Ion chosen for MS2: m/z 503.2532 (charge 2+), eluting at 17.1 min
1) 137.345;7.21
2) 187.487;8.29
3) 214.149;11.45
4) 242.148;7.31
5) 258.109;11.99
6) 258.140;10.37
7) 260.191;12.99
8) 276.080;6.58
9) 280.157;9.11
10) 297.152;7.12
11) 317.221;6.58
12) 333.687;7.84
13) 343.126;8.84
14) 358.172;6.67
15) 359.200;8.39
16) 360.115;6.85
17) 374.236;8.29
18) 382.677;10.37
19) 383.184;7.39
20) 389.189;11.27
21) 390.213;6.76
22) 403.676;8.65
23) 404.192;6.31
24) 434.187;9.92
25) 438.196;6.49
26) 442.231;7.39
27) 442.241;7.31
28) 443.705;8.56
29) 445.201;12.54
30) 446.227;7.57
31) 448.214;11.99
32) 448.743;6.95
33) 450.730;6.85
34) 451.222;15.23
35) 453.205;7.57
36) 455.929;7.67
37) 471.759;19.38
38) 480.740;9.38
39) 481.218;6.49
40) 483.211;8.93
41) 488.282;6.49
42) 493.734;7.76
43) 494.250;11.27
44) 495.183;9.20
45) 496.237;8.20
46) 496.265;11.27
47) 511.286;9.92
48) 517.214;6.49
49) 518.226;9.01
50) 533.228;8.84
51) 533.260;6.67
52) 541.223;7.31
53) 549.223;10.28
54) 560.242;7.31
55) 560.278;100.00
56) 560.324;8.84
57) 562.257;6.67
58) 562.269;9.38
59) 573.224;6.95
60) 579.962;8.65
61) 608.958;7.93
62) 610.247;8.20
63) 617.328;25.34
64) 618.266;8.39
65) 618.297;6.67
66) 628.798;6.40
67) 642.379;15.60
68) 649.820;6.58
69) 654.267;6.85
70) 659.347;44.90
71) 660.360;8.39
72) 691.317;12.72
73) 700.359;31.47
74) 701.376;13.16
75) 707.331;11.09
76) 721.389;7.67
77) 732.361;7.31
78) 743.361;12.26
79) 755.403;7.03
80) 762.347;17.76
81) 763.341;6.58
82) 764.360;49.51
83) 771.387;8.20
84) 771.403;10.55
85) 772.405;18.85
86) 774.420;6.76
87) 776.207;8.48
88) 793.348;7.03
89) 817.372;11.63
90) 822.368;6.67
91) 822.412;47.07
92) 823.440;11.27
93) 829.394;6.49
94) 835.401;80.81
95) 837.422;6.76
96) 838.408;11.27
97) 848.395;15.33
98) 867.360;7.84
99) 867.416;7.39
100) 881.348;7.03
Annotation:
242.148: b2
374.236: y3
382.677: y6++
389.189: b3
488.282: y4
494.250: p-H2O++
518.226: b4
617.328: y5
700.359: y6-CH4SO
764.360: y6
771.403: y7-CH4SO
817.372: y7-H2O
835.401: y7
Top candidate: (cam)-LAM(ox)ENNIK (85%); or anything else (15%)
Formula: C41H72N12O15S; Error: -4.2 ppm; From protein: Lipoamide acyltransferase component of branched-chain alpha-keto acid dehydrogenase complex, mitochondrial (DBT, P11182); Protein positions: 180-187; Species: Homo sapiens; Neutral mass: 1004.492 Da; Residues whose order the peaks leave open: N6-K8

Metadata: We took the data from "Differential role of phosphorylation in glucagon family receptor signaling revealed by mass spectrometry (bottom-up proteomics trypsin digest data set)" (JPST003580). Sample: Homo sapiens. Enzyme: trypsin.